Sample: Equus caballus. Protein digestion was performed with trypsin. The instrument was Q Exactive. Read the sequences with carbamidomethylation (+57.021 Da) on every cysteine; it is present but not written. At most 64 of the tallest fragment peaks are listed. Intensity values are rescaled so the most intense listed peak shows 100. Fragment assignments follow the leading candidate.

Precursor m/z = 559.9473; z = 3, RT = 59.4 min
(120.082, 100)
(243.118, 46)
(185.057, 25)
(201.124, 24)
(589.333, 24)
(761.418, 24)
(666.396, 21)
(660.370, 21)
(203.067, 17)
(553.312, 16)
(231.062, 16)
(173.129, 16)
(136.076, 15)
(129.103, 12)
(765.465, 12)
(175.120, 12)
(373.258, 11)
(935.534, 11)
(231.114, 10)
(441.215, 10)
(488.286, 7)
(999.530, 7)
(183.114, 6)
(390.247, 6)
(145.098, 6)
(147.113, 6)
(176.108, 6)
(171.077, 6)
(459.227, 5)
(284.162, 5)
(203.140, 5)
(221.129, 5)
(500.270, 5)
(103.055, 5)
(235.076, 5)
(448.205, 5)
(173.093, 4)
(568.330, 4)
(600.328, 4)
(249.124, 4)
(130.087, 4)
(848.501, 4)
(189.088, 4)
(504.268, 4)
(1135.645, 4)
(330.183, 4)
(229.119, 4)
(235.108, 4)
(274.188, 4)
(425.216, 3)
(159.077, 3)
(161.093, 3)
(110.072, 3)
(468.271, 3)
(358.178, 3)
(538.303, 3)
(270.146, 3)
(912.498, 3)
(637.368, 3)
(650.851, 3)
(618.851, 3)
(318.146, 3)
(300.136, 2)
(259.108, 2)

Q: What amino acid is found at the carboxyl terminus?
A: K = lysine.

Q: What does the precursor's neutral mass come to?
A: Computed: 1676.820 Da. Method: (m/z − 1.00728) × 3.

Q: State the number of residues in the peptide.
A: A total of 14 residues.

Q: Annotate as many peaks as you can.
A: 147.113 -> y1+, 390.247 -> y3+, 553.312 -> y4+, 666.396 -> y5+, 765.465 -> y6+, 912.498 -> y7+, 999.530 -> y8+, 500.270 -> y8++, 600.328 -> y10++, 650.851 -> y11++, 231.062 -> b2+, 129.103 -> y1-H2O+, 130.087 -> y1-NH3+, 848.501 -> y7-CH4SO+, 935.534 -> y8-CH4SO+, 468.271 -> y8-CH4SO++, 1135.645 -> y10-CH4SO+, 568.330 -> y10-CH4SO++, 618.851 -> y11-CH4SO++, 203.067 -> a2+, 120.082 -> immonium F, 136.076 -> immonium Y

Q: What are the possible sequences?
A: DDFTSLSM[Oxidation]VLYSRK (0.99)

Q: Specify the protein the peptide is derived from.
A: Vitamin D-binding protein (GC, F6T0P6), residues 52 to 65.